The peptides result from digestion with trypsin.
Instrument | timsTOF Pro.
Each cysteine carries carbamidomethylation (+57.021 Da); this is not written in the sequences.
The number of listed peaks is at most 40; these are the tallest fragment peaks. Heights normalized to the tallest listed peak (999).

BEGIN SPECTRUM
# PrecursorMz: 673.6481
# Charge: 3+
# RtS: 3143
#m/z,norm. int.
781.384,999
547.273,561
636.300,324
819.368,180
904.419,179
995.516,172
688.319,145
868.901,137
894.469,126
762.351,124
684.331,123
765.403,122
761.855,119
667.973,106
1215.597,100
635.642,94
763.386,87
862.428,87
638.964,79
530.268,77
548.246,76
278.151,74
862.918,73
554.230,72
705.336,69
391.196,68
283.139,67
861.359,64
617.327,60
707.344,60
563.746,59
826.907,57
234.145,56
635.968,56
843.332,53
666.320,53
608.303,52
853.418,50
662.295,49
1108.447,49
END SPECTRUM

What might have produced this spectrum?
NPAVDFCGYTIPHPSESK (prob. 99%)

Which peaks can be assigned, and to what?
{"y7": 781.38, "y5": 547.27, "y14²⁺": 819.37, "y16²⁺": 904.42, "y9": 995.52, "y12²⁺": 688.32, "y15²⁺": 868.90, "y8": 894.47, "y13²⁺ isotope": 762.35, "y6": 684.33, "y13²⁺": 761.86, "precursor-NH3³⁺": 667.97, "y11": 1215.60, "internal PHPSE": 548.25, "y7²⁺": 391.20, "b3": 283.14, "b8": 861.36, "y2": 234.15, "y6-H2O": 666.32, "y11²⁺": 608.30, "b10-NH3": 1108.45}